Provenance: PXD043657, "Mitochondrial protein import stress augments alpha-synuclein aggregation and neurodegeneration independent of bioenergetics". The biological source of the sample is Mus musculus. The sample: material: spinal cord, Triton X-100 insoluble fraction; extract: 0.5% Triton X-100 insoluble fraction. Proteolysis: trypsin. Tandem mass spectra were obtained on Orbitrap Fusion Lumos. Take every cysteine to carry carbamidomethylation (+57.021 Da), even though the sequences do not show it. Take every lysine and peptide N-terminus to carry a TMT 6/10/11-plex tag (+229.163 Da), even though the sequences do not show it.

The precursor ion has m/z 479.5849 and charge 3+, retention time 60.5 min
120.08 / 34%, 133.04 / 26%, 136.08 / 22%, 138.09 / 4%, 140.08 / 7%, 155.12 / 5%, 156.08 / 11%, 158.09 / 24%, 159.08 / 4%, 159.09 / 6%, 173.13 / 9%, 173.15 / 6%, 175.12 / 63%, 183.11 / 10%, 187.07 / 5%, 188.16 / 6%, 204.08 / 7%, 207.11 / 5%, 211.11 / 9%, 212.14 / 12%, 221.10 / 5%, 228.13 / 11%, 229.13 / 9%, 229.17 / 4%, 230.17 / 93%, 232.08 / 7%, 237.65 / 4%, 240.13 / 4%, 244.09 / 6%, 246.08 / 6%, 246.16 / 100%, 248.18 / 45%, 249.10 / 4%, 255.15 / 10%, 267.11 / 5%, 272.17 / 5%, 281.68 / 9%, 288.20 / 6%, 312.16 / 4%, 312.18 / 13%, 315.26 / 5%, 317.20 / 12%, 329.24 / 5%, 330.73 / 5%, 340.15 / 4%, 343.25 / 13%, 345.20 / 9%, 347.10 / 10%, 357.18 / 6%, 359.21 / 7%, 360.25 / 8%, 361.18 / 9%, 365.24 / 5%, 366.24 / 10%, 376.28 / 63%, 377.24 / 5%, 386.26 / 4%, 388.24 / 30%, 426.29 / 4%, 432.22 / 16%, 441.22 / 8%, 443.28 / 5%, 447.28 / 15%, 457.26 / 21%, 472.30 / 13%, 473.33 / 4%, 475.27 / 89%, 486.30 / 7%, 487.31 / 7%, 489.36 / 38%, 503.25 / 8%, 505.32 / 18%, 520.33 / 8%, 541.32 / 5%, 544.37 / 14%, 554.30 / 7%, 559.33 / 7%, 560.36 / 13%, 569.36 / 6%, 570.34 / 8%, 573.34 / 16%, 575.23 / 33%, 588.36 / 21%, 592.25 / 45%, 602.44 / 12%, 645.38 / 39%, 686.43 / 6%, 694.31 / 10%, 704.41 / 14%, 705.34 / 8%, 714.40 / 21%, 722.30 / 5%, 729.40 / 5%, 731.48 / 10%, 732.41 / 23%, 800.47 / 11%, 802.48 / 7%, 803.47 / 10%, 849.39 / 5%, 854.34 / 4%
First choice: SASIGSLCADAR
Chance of being right: 99%
Theoretical neutral mass: 1435.7292 Da | Mass error: +2.5 ppm | Bond coverage: 11 of 11 | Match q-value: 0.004 | Protein's organism: Mus musculus | Observed mass: 1435.733 Da | Order not fixed by the main ion series: none
Peaks accounted for:
- 246.16: y2
- 230.17: cleaved tag
- 475.27: b3
- 175.12: y1
- 592.25: y5
- 645.38: b5
- 388.24: b2
- 133.04: imm. C(cam)
- 158.09: y1-NH3
- 732.41: b6
- 588.36: b4
- 714.40: b6-H2O
- 457.26: b3-H2O
- 432.22: y4
- 447.28: a3
- 704.41: a6
- 560.36: a4
- 317.20: b1
- 347.10: int. CAD
- 361.18: y3
- 229.13: y2-NH3
- 360.25: a2
- 570.34: b4-H2O
- 705.34: y6
- 232.08: int. CA
- 204.08: int. CA-CO
- 187.07: int. AD
- 849.39: y8
- 159.08: int. AS